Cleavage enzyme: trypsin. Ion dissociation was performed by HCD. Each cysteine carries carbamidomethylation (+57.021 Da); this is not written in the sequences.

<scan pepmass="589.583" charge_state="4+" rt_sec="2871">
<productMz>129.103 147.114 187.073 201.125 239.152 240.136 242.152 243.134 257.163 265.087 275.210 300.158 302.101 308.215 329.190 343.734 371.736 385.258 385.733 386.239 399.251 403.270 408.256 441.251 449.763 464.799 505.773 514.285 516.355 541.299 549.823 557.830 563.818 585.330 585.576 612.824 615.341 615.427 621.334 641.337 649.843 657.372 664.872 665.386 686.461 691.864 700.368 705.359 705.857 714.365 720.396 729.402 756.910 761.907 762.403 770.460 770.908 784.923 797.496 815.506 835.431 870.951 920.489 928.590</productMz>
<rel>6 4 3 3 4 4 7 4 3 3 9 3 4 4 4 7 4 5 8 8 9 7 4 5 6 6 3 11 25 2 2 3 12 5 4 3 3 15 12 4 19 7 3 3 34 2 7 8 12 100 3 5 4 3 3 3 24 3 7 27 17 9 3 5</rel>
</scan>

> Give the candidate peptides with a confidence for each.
{"RKKEDLQEVDGEIEAVLQKK": "99%"}

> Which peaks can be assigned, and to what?
| m/z | ion |
|---|---|
| 129.103 | y(1)-H2O+ |
| 147.114 | y(1)+ |
| 187.073 | int(GE) |
| 242.152 | int(LQ) |
| 243.134 | int(EI) |
| 257.163 | int(QK) |
| 275.210 | y(2)+ |
| 300.158 | int(GEI) |
| 302.101 | int(DGE) |
| 308.215 | y(5)++ |
| 329.190 | b(5)++ |
| 343.734 | y(6)++ |
| 385.258 | y(3)-H2O+ |
| 385.733 | b(6)++ |
| 386.239 | y(3)-NH3+ |
| 399.251 | y(7)-H2O++ |
| 403.270 | y(3)+ |
| 408.256 | y(7)++ |
| 441.251 | b(7)-NH3++ |
| 449.763 | b(7)++ |
| 464.799 | y(8)++ |
| 505.773 | b(8)-NH3++ |
| 514.285 | b(8)++ |
| 516.355 | y(4)+ |
| 557.830 | y(10)++ |
| 563.818 | b(9)++ |
| 585.330 | precursor-NH3++++ |
| 585.576 | precursor-NH3++++ 13C |
| 612.824 | b(10)-NH3++ |
| 615.341 | y(11)++ |
| 615.427 | y(5)+ |
| 621.334 | b(10)++ |
| 649.843 | b(11)++ |
| 657.372 | b(5)+ |
| 686.461 | y(6)+ |
| 705.359 | b(12)-H2O++ |
| 705.857 | b(12)-NH3++ |
| 714.365 | b(12)++ |
| 720.396 | y(13)-H2O++ |
| 729.402 | y(13)++ |
| 761.907 | b(13)-H2O++ |
| 762.403 | b(13)-H2O++ 13C |
| 770.460 | b(6)+ |
| 770.908 | b(13)++ |
| 784.923 | y(14)-NH3++ |
| 797.496 | y(7)-H2O+ |
| 815.506 | y(7)+ |
| 835.431 | b(14)++ |
| 870.951 | b(15)++ |
| 920.489 | b(16)++ |
| 928.590 | y(8)+ |

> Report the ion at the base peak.
What appears at m/z 714.365 is b(12)++, namely the first 12 residues (RKKEDLQEVDGE), charge 2+.

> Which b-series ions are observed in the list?
b5, b6, b7, b8, b9, b10, b11, b12, b13, b14, b15 and b16.

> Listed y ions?
y1, y2, y3, y4, y5, y6, y7, y8, y10, y11 and y13.

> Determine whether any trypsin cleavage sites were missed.
4, located after R1, K2, K3 and K19.